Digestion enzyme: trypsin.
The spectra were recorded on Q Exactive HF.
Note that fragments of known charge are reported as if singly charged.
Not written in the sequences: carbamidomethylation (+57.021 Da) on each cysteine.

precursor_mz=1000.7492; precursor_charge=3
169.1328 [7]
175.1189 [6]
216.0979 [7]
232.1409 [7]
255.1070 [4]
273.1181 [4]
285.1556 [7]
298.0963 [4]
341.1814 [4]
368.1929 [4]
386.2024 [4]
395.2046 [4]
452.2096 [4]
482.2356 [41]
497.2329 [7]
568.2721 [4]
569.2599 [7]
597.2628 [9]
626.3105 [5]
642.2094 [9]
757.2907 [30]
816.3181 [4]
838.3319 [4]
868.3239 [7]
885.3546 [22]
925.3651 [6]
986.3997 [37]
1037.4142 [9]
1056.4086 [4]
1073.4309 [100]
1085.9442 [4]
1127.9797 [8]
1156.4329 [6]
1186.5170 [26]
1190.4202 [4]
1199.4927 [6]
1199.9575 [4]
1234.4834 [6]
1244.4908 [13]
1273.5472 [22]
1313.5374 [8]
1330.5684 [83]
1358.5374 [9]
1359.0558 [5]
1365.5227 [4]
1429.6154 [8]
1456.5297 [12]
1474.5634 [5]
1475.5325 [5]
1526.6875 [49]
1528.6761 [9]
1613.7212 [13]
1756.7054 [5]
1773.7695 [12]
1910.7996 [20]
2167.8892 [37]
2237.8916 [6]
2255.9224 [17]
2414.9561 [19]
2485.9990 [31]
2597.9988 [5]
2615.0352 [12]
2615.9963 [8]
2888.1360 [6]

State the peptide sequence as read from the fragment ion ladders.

A precursor at m/z 1000.7492 with charge 3+ means a neutral mass of 2999.226 Da.

y series, C-terminal residue first, counted from water plus a proton (19.018):
y1 175.1189: +156.1011 = R
y2 232.1409: +57.0220 = G
y3 395.2046: +163.0637 = Y
y4 482.2356: +87.0310 = S
y5 597.2628: +115.0272 = D
y6 757.2907: +160.0279 = C(+57.02)
y7 885.3546: +128.0639 = Q
y8 986.3997: +101.0451 = T
y9 1073.4309: +87.0312 = S
y10 1186.5170: +113.0861 = L/I
y11 1273.5472: +87.0302 = S
y12 1330.5684: +57.0212 = G
y14 1526.6875: +196.1191 = a gap that may be P + V (this step gives no order)
y15 1613.7212: +87.0337 = S
y16 1773.7695: +160.0483 = C(+57.02)
y 2414.9561: +641.1866 = a gap, not read here
y 2485.9990: +71.0429 = A
y 2615.0352: +129.0362 = E
MH+ exceeds the last y ion by 385.20, corresponding to a gap, not read here

b series read N-terminus first; origin at a proton (1.007):
b 285.1556: +284.1483 = a gap that may be Q + R (this step gives no order)
b 386.2024: +101.0468 = T
b 1474.5634: +1088.3610 = a gap, not read here

Together the steps give [284.1483]TEA[641.1866]CS[196.1191]GSLSTQCDSYGR, with each open stretch written as its mass. Mass does not tell L from I, so L stands for either.

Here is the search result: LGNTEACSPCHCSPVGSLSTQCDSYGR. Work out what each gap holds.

LGN weighs 284.148, for the gap of 284.1483.
C(+57.02)SPC(+57.02)H weighs 641.205, for the gap of 641.1866.
PV weighs 196.121, for the gap of 196.1191.
Peptide mass: 2999.227 Da (calculated).

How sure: 99%
Fragment assignments: 1073.4309 [y9], 1330.5684 [y12], 1526.6875 [y14], 482.2356 [y4], 986.3997 [y8], 2167.8892 [y19], 2485.9990 [y22], 757.2907 [y6], 1186.5170 [y10], 885.3546 [y7], 1273.5472 [y11], 1910.7996 [y17], 2414.9561 [y21], 1613.7212 [y15], 1773.7695 [y16], 2615.0352 [y23], 1456.5297 [b13-H2O], 1358.5374 [y24²⁺], 642.2094 [int. PCHCS], 597.2628 [y5], 1313.5374 [y12-NH3], 1127.9797 [y20²⁺], 868.3239 [y7-NH3], 285.1556 [b3], 569.2599 [b6-NH3], 497.2329 [b5-H2O], 216.0979 [int. NT], 232.1409 [y2], 1234.4834 [y22-H2O²⁺], 175.1189 [y1], 2237.8916 [y20-NH3], 1474.5634 [b13], 2597.9988 [y23-NH3], 395.2046 [y3], 386.2024 [b4], 1056.4086 [y9-NH3], 273.1181 [int. GNT], 368.1929 [b4-H2O], 341.1814 [int. SPVG], 298.0963 [int. CH], 816.3181 [b8-NH3], 255.1070 [int. GNT-H2O], 568.2721 [b6-H2O]